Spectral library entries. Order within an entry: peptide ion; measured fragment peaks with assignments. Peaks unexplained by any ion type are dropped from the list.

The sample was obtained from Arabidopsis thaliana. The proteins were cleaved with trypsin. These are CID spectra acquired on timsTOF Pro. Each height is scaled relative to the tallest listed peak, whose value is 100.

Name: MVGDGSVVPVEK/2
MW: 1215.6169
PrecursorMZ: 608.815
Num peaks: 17
258.146 7 y2-H2O
276.160 19 y2
454.272 6 y4-H2O
472.285 100 y4
547.237 7 b6
553.344 3 y5-H2O
571.356 21 y5
599.811 5 p-H2O^2
646.302 4 b7
670.425 24 y6
745.362 3 b8
757.464 5 y7
814.468 29 y8
929.506 17 y9
968.520 6 y10-H2O
986.533 64 y10
1085.599 30 y11
How sure: 0.99

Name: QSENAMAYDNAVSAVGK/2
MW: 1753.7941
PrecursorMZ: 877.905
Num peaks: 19
328.122 3 b3-NH3
374.240 3 y4
461.280 6 y5
512.214 3 b5-H2O
513.202 26 b5-NH3
530.232 17 b5
560.350 6 y6
631.383 4 y7
643.248 5 b6-H2O
661.261 7 b6
732.314 6 b7
745.424 3 y8
770.360 3 y15^2
860.464 17 y9
1023.514 9 y10
1094.562 30 y11
1225.610 26 y12
1294.561 2 b12
1754.828 100 p
How sure: 0.99

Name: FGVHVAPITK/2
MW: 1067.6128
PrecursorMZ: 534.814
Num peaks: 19
248.163 9 y2
361.255 3 y3
413.237 9 a4
441.232 15 b4
458.303 21 y4
511.323 5 y5-H2O
512.305 11 y5-NH3
526.316 8 p-NH3^2
529.338 22 y5
540.301 23 b5
583.343 11 a6
611.342 55 b6
628.398 4 y6
708.403 5 b7
765.479 58 y7
821.467 9 b8
921.563 25 y9
922.530 3 b9
1068.636 100 p
How sure: 0.99

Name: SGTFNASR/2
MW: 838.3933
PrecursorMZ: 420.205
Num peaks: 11
245.128 5 y2-NH3
315.183 3 y3-H2O
333.192 8 y3
339.175 6 y6-H2O^2
430.206 4 y4-NH3
447.236 91 y4
594.308 100 y5
677.341 5 y6-H2O
695.357 23 y6
734.368 18 y7-H2O
752.378 16 y7
How sure: 0.99